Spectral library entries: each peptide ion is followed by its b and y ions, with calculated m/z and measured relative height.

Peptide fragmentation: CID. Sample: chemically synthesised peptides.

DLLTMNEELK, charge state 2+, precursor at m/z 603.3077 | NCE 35
229.118; 0.26 "b2" | 260.197; 0.03 "y2"
342.202; 0.21 "b3" | 382.186; 0.01 "y6++"
389.239; 0.02 "y3" | 432.710; 0.01 "y7++"
443.250; 0.17 "b4" | 489.252; 0.44 "y8++"
518.282; 0.04 "y4" | 545.794; 0.02 "y9++"
574.291; 0.05 "b5" | 632.325; 0.18 "y5"
688.333; 0.02 "b6" | 763.365; 0.35 "y6"
817.376; 0.02 "b7" | 864.413; 1.00 "y7"
946.419; 0.03 "b8" | 977.497; 0.36 "y8"
1059.503; 0.07 "b9"

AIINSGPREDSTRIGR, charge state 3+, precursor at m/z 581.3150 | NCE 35
173.116; 0.01 "y3++" | 175.119; 0.01 "y1"
185.128; 0.03 "b2" | 232.140; 0.01 "y2"
251.166; 0.01 "y4++" | 298.213; 0.01 "b3"
301.690; 0.01 "y5++" | 345.206; 1.00 "y6++"
345.224; 1.00 "y3" | 402.720; 0.20 "y7++"
412.255; 0.01 "b4" | 467.241; 0.02 "y8++"
469.756; 0.01 "b9++" | 499.287; 0.01 "b5"
527.270; 0.01 "b10++" | 545.292; 0.01 "y9++"
556.309; 0.01 "b6" | 570.786; 0.01 "b11++"
593.818; 0.01 "y10++" | 602.373; 0.01 "y5"
622.329; 0.06 "y11++" | 653.362; 0.01 "b7"
665.845; 0.05 "y12++" | 689.405; 0.03 "y6"
699.360; 0.03 "b13++" | 722.866; 0.22 "y13++"
779.408; 0.45 "y14++" | 784.413; 0.07 "b15++"
804.432; 0.01 "y7" | 809.463; 0.01 "b8"
835.950; 0.02 "y15++" | 933.475; 0.01 "y8"
938.505; 0.08 "b9" | 1053.532; 0.34 "b10"
1140.564; 0.01 "b11" | 1241.612; 0.01 "b12"

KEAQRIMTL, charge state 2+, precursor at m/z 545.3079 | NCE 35
229.124; 0.02 "b4++" | 233.150; 0.11 "y2"
258.145; 0.02 "b2" | 307.174; 0.01 "b5++"
317.191; 0.01 "y5++" | 329.182; 0.03 "b3"
363.716; 0.08 "b6++" | 364.190; 0.08 "y3"
381.221; 0.02 "y6++" | 429.237; 0.14 "b7++"
457.241; 0.06 "b4" | 477.274; 0.04 "y4"
479.761; 1.00 "b8++" | 481.260; 0.05 "y8++"
613.342; 0.06 "b5" | 633.375; 0.04 "y5"
726.426; 0.07 "b6" | 761.434; 0.06 "y6"
832.471; 0.32 "y7" | 857.466; 0.10 "b7"
958.514; 0.06 "b8" | 961.514; 0.36 "y8"

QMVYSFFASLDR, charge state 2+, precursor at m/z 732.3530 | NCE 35
260.106; 0.06 "b2" | 290.146; 0.11 "y2"
359.175; 0.24 "b3" | 403.230; 0.19 "y3"
428.222; 0.07 "y7++" | 490.262; 0.64 "y4"
522.238; 0.11 "b4" | 553.269; 0.41 "y9++"
561.299; 0.70 "y5" | 602.803; 0.21 "y10++"
609.270; 0.14 "b5" | 668.324; 0.30 "y11++"
708.367; 1.00 "y6" | 756.339; 0.11 "b6"
855.436; 0.66 "y7" | 903.407; 0.24 "b7"
942.468; 0.81 "y8" | 974.444; 0.14 "b8"
1061.476; 0.07 "b9" | 1105.531; 0.70 "y9"
1174.560; 0.04 "b10" | 1204.600; 0.43 "y10"
1289.587; 0.21 "b11" | 1335.640; 0.02 "y11"

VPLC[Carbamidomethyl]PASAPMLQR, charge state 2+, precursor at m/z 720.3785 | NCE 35
303.178; 0.01 "y2" | 310.213; 0.02 "b3"
358.200; 0.01 "y6++" | 416.262; 0.02 "y3"
437.234; 0.01 "y8++" | 470.243; 0.16 "b4"
485.761; 0.05 "y9++" | 547.302; 0.01 "y4"
565.776; 0.19 "y10++" | 567.296; 0.01 "b5"
622.318; 0.01 "y11++" | 638.333; 0.04 "b6"
644.355; 0.19 "y5" | 670.844; 0.36 "y12++"
715.392; 0.04 "y6" | 725.365; 0.01 "b7"
796.402; 0.05 "b8" | 802.424; 0.11 "y7"
873.461; 0.05 "y8" | 893.455; 0.01 "b9"
970.514; 1.00 "y9" | 1024.495; 0.01 "b10"
1130.545; 0.13 "y10" | 1137.579; 0.02 "b11"
1243.629; 0.07 "y11" | 1265.638; 0.02 "b12"
1340.681; 0.01 "y12"